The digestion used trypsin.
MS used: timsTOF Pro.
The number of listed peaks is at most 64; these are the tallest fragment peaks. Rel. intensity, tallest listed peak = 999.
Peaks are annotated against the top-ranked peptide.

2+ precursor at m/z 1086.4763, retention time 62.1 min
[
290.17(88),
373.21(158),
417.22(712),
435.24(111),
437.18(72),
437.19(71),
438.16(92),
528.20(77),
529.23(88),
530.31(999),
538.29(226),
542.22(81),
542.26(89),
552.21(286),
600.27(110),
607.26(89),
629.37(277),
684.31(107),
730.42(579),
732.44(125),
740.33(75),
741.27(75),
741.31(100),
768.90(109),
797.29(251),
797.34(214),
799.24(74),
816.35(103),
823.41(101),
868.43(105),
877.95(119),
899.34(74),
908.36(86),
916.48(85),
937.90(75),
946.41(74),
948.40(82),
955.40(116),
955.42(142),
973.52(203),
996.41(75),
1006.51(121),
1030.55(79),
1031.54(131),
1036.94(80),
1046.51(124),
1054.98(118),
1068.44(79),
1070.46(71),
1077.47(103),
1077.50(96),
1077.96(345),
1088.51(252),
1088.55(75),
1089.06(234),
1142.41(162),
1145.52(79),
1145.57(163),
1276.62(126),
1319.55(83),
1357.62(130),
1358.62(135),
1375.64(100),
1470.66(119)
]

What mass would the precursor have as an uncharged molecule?
2170.938 Da, where the mass equals 2 times (m/z − 1.00728).

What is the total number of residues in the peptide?
18 residues.

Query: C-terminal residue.
Residue: arginine (R).

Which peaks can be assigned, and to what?
417.22	y3 +QNR
530.31	y4 +I
629.37	y5 +V
730.42	y6 +T
973.52	y8 +GW
1030.55	y9 +G
1145.57	y10 +N[Deamidated]
1375.64	y12 +TE
955.42	y16^2
1036.94	y17^2 +Y
437.19	b3 +VYC[Propionamide]
552.21	b4 +D
797.29	b6 +MN
1142.41	b9 +TEN[Deamidated]
1358.62	y12-NH3
946.41	y16-H2O^2
1077.47	p-H2O^2
1077.96	p-NH3^2

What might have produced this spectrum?
1. VYC[Propionamide]DMNTEN[Deamidated]GGWTVIQNR, 0.95

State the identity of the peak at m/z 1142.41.
That peak, m/z 1142.41, is b9: the first 9 residues (VYCDMNTEN), charge 1+.

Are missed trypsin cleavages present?
None were missed.

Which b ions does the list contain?
b3, b4, b6 and b9.